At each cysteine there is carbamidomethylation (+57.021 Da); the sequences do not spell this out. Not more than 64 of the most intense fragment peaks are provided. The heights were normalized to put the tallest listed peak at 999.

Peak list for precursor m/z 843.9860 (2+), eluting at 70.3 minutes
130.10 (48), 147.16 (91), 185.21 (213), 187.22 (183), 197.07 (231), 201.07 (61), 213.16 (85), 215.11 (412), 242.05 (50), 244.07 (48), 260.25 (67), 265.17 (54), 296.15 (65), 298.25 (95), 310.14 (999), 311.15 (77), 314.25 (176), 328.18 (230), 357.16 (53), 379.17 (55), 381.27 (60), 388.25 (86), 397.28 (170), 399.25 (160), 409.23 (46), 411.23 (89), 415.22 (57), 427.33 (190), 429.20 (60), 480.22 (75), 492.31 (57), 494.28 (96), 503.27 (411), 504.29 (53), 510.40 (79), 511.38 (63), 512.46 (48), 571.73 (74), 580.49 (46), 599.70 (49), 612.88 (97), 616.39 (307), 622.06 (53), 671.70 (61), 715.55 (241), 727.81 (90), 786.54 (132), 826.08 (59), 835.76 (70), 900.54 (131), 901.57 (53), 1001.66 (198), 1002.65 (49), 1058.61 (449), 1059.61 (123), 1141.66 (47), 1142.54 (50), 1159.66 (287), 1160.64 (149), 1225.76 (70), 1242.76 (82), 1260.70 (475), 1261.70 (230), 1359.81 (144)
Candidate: ITIVTTGTNAVIDQIK (confidence 99%)
Modifications: none | Formula: C74H131N19O25 | Theoretical neutral mass: 1685.9564 Da | Precursor error: +0.6 ppm | Matched intensity: 73% | Backbone bonds with an ion: 14 of 15 | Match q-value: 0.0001 | Precursor neutral mass: 1685.957 Da | Residues the ladder does not order: I1-T2
Peak assignments: 130.10 = y(1)-NH3 | 147.16 = y(1) | 187.22 = a(2) | 197.07 = b(2)-H2O | 215.11 = b(2) | 260.25 = y(2) | 310.14 = b(3)-H2O | 328.18 = b(3) | 388.25 = y(3) | 399.25 = a(4) | 409.23 = b(4)-H2O | 427.33 = b(4) | 492.31 = y(9)-H2O^2 | 503.27 = y(4) | 504.29 = y(4) M+1 | 510.40 = b(5)-H2O | 580.49 = y(11)^2 | 616.39 = y(5) | 715.55 = y(6) | 786.54 = y(7) | 900.54 = y(8) | 901.57 = b(9) | 1001.66 = y(9) | 1002.65 = y(9) M+1 | 1058.61 = y(10) | 1059.61 = y(10) M+1 | 1141.66 = y(11)-H2O | 1142.54 = y(11)-NH3 | 1159.66 = y(11) | 1160.64 = y(11) M+1 | 1242.76 = y(12)-H2O | 1260.70 = y(12) | 1261.70 = y(12) M+1 | 1359.81 = y(13)

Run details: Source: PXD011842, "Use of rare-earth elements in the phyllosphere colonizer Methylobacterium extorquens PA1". The sample derives from Methylorubrum extorquens PA1. The sample: strain: PA1; material: bacterial cells. Proteolytic enzyme: trypsin. Spectra from Orbitrap Fusion, fragmentation method HCD. Expect fragment mass errors of up to 0.5 m/z.